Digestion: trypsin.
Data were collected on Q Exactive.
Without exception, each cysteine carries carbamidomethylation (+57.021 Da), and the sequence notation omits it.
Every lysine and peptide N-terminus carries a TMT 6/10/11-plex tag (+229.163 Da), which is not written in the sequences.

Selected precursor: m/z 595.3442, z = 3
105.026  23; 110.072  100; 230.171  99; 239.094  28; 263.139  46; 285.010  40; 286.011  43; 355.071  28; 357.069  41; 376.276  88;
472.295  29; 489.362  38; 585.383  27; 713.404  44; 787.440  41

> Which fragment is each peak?
376.276: y1 | 489.362: y2 | 713.404: y10(2+) | 472.295: b2 | 585.383: b3 | 787.440: b5 | 110.072: imm H | 230.171: cleaved tag

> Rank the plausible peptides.
ELLSDIEEHLK - 0.99

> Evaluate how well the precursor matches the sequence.
Referenced to the computed m/z of 595.3450, the error is -1.4 ppm.

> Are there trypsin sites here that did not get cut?
No, none.

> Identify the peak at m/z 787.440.
Ion b5 is the peak at m/z 787.440: the first 5 residues (ELLSD), charge 1+.